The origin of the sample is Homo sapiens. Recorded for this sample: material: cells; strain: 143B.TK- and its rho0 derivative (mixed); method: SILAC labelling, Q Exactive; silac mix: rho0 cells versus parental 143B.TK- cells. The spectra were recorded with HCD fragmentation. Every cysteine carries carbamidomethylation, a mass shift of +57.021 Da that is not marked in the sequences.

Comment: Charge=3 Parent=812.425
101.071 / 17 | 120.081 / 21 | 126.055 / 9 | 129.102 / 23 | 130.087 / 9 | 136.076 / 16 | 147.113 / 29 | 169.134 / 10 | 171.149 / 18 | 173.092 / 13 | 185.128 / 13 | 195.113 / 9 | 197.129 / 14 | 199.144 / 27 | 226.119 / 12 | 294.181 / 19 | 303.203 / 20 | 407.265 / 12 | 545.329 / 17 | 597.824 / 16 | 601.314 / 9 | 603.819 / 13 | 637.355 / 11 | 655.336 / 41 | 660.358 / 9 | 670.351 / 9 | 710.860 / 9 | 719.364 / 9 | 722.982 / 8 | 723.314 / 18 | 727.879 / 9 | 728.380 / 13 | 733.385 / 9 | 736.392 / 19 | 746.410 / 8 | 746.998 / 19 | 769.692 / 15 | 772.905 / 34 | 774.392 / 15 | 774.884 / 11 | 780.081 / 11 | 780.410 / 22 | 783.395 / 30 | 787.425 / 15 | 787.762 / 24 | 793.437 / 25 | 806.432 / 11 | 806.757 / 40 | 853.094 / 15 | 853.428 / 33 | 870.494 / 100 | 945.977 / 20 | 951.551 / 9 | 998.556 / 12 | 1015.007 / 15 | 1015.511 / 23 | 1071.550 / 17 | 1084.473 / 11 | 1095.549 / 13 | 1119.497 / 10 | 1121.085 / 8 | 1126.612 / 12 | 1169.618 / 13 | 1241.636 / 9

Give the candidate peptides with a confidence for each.
PPVLTEVSKQDDQQPLDLEGVK (0.99)

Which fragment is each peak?
147.113 is y1; 303.203 is y3; 545.329 is y5; 660.358 is y6; 870.494 is y8; 998.556 is y9; 1126.612 is y10; 1241.636 is y11; 1015.007 is y18++; 1071.550 is y19++; 1121.085 is y20++; 1169.618 is y21++; 780.081 is y21+++; 195.113 is b2; 294.181 is b3; 407.265 is b4; 637.355 is b6; 951.551 is b9; 597.824 is b11++; 655.336 is b12++; 719.364 is b13++; 783.395 is b14++; 945.977 is b17++; 1095.549 is b20++; 129.102 is y1-H2O; 130.087 is y1-NH3; 774.392 is b14-H2O++; 774.884 is b14-NH3++; 806.757 is precursor-NH3+++; 169.134 is internal PV-CO; 197.129 is internal PV; 226.119 is internal QP; 101.071 is imm Q; 780.410 is y21+++ isotope; 1015.511 is y18++ isotope